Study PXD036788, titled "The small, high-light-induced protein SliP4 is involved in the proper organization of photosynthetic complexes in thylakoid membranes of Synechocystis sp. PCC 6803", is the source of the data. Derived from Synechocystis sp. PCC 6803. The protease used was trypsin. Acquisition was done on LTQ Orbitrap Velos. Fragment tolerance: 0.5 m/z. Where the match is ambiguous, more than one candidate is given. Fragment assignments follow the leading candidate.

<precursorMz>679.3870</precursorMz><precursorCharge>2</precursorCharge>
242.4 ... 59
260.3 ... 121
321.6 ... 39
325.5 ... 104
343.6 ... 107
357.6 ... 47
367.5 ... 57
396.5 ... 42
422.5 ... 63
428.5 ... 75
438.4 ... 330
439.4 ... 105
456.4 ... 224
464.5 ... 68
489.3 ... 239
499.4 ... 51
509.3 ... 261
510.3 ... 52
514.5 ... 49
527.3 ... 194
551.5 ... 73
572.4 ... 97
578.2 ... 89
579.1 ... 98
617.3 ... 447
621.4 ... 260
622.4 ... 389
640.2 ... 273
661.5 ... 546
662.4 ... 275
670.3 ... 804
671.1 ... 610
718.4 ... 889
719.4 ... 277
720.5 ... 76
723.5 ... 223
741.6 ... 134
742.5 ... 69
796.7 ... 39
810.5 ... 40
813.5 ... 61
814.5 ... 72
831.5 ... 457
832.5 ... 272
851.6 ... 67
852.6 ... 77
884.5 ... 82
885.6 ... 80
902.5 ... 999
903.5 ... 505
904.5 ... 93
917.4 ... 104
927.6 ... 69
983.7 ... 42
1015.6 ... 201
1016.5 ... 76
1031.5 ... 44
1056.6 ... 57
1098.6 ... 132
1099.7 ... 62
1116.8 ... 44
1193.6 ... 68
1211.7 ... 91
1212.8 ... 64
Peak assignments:
y2 +IK	260.3
y4 +ND	489.3
y5 +Q	617.3
y6 +T	718.4
y7 +L	831.5
y8 +A	902.5
y9 +I	1015.6
b5	456.4
b6 +A	527.3
b8 +LT	741.6
b10 +QN	983.7
b11 +D	1098.6
b12 +I	1211.7
y7-H2O	813.5
y7-NH3	814.5
y8-H2O	884.5
b5-H2O	438.4
b6-H2O	509.3
b7-H2O	622.4
b8-H2O	723.5
b9-H2O	851.6
b9-NH3	852.6
b12-H2O	1193.6
prec-H2O++	670.3
b5-H2O isotope	439.4
y6 isotope	719.4
b8 isotope	742.5
y7 isotope	832.5
y8 isotope	903.5
y9 isotope	1016.5
b11 isotope	1099.7
b12 isotope	1212.8
Best hit: LGATIALTQNDIK [confident, 99%]
Formula: C59H104N16O20; Theoretical neutral mass: 1356.7613 Da; Mass error: -1.3 ppm; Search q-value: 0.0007; Protein: NAD(P)H-quinone oxidoreductase chain 5 (ndhF, Q55429); Protein positions: 304-316; Species: Synechocystis sp.; Measured neutral mass: 1356.759 Da; Termini: one end was not made by the enzyme